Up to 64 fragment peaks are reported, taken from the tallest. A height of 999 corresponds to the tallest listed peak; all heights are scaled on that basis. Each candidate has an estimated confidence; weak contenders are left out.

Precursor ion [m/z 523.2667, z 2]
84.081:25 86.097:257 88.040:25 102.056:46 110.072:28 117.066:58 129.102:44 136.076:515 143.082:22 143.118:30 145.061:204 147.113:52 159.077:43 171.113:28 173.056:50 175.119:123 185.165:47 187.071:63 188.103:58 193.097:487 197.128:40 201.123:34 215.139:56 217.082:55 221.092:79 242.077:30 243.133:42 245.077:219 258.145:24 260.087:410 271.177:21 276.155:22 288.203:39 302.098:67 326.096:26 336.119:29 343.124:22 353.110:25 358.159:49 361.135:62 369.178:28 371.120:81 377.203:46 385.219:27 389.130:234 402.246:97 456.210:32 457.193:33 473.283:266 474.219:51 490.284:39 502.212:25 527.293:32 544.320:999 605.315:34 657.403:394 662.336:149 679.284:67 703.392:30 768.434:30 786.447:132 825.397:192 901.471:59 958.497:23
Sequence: SGDEIAANLR
Confidence in the match: very strong, 99%
Explained intensity: 64%
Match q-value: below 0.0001
From protein: DSBA oxidoreductase (Pden_2095, A1B3U3)
Organism: Paracoccus denitrificans
Residues the ladder does not order: none
Marked peaks: y1 175.119, y2 288.203, y3 402.246, y4 473.283, y5 544.320, y6 657.403, y7 786.447, y8 901.471, y9 958.497, b2 145.061, b3 260.087, b4 389.130, b5 502.212, y2-NH3 271.177, y3-NH3 385.219, y5-NH3 527.293, y7-H2O 768.434, b3-H2O 242.077, b4-H2O 371.120, a2 117.066, a4 361.135, a5 474.219, AA internal 143.082, GD internal 173.056, EI-CO internal 215.139, DE-CO internal 217.082, EI internal 243.133, DE internal 245.077, GDE internal 302.098, DEI internal 358.159, imm L/I 86.097, imm D 88.040, imm E 102.056
Another precursor seems to contribute: GYYGDLTEK (2+, m/z 523.24): y1 147.113, b2 221.092, y2 276.155, y3 377.203, y4 490.284, y5 605.315, y6 662.336, y7 825.397

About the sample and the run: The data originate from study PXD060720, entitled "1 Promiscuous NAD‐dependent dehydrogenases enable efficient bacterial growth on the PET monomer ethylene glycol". Origin (species): Paracoccus denitrificans SD1. Experimental condition: material: cells. Proteolysis: trypsin. Run on Orbitrap Exploris 480, fragmented with HCD.